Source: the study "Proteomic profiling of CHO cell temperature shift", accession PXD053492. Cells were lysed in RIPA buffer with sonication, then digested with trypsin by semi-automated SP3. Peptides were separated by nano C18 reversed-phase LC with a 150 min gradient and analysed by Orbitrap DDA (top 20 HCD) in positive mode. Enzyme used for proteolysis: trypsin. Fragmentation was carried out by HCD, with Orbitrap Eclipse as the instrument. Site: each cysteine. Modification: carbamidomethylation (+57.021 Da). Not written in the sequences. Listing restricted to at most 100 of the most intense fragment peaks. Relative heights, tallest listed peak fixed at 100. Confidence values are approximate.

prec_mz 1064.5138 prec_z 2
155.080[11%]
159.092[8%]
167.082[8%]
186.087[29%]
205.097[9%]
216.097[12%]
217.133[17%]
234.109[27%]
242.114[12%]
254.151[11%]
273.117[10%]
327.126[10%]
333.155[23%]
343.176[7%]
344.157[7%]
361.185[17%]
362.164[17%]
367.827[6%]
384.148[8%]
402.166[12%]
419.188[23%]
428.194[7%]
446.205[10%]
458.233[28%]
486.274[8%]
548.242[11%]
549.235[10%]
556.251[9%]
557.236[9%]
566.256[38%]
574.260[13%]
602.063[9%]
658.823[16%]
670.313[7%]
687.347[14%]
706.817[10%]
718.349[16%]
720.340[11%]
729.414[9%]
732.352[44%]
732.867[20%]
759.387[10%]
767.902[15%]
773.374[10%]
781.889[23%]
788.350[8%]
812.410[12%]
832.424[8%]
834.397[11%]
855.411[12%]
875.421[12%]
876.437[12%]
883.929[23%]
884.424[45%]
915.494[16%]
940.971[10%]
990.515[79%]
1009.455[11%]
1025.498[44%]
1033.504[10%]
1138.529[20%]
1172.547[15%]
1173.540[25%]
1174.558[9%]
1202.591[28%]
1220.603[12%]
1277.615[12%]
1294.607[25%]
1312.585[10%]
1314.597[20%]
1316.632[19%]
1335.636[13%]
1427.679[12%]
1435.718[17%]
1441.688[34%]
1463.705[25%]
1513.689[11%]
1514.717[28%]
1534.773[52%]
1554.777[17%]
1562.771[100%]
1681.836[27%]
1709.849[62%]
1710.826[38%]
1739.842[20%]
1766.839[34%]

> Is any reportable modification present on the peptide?
No, none to report.

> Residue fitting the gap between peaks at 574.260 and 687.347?
The spacing comes out at 113.087. That corresponds to leucine or isoleucine (L/I), residue mass 113.084.

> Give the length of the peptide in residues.
The peptide has 20 residues.

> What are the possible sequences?
  SGPFGQIFRPDNFVFGQSGA (confidence 0.99)

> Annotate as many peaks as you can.
b14+	1562.771
b9+	990.515
b15+	1709.849
a14+	1534.773
b16++ M+1	884.424
b13++	732.352
y6+	566.256
b16+	1766.839
y13+	1441.688
internal GQ	186.087
b11+	1202.591
a15+	1681.836
y3+	234.109
y12+	1294.607
b13+	1463.705
y5+	419.188
b16++	883.929
b14++	781.889
internal FGQ	333.155
y16+	1739.842
y11+	1138.529
b12+	1316.632
internal NFV	361.185
a13+	1435.718
y14+	1554.777
y4+	362.164
b12++	658.823
b7+	687.347
b6+	574.260
b15++	855.411
y5-NH3+	402.166
y3-H2O+	216.097
y12-NH3+	1277.615
b16-NH3++	875.421
y8+	812.410
b3+	242.114
internal GP	155.080
y6-H2O+	548.242
b14-NH3++	773.374
internal GQS	273.117
b5+	446.205
y6-NH3+	549.235
b6-NH3+	557.236
internal FG	205.097
b6-H2O+	556.251
b7-NH3+	670.313
y4-H2O+	344.157
b5-H2O+	428.194

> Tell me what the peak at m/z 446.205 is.
m/z 446.205 is identified as b5+, representing the first 5 residues (SGPFG), charge 1+.

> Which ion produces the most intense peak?
The peak at m/z 1562.771 is assigned to b14+, which represents the first 14 residues (SGPFGQIFRPDNFV), charge 1+.

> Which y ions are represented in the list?
y3, y4, y5, y6, y8, y11, y12, y13, y14 and y16.

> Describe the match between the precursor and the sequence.
Theoretical m/z = 1064.5160, thus error = -2.0 ppm.